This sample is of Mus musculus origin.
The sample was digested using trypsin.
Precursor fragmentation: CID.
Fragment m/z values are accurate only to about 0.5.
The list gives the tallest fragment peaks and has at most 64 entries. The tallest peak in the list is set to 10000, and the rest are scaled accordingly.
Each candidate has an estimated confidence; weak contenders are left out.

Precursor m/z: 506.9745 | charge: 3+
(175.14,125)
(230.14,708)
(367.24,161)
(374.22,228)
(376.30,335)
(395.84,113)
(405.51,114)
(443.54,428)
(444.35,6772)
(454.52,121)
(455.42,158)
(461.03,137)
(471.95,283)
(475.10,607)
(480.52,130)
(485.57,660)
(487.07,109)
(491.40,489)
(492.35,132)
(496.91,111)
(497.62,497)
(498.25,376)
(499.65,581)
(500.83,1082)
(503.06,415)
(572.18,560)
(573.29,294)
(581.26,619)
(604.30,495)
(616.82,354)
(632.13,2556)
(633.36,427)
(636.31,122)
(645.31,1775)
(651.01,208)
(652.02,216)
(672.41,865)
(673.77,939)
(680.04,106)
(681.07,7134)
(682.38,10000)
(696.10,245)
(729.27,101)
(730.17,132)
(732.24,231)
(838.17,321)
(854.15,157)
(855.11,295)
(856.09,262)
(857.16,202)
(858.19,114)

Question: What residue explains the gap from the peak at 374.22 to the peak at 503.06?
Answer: The gap equals 128.84 and corresponds to glutamate (E), which has a residue mass of 129.04.

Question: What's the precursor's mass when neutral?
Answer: First m/z − 1.00728, then × 3: 1517.902 Da.

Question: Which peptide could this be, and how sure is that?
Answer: [TMT6plex]-GSEEPGK[TMT6plex]K[TMT6plex]
Confidence: near certain, 99%

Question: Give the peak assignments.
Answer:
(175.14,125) n/a
(230.14,708) n/a
(367.24,161) n/a
(374.22,228) b2
(376.30,335) y1
(395.84,113) n/a
(405.51,114) n/a
(443.54,428) n/a
(444.35,6772) y4^2
(454.52,121) n/a
(455.42,158) n/a
(461.03,137) n/a
(471.95,283) n/a
(475.10,607) a3
(480.52,130) n/a
(485.57,660) n/a
(487.07,109) n/a
(491.40,489) n/a
(492.35,132) n/a
(496.91,111) n/a
(497.62,497) n/a
(498.25,376) n/a
(499.65,581) n/a
(500.83,1082) parent-18^3
(503.06,415) b3
(572.18,560) b7^2
(573.29,294) n/a
(581.26,619) n/a
(604.30,495) n/a
(616.82,354) y7^2
(632.13,2556) b4
(633.36,427) n/a
(636.31,122) n/a
(645.31,1775) n/a
(651.01,208) n/a
(652.02,216) n/a
(672.41,865) n/a
(673.77,939) n/a
(680.04,106) n/a
(681.07,7134) n/a
(682.38,10000) n/a
(696.10,245) n/a
(729.27,101) b5
(730.17,132) n/a
(732.24,231) n/a
(838.17,321) n/a
(854.15,157) n/a
(855.11,295) n/a
(856.09,262) n/a
(857.16,202) n/a
(858.19,114) n/a

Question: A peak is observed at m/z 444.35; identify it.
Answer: The peak at m/z 444.35 comes from y4^2, that is, the last 4 residues (PGKK), charge 2+.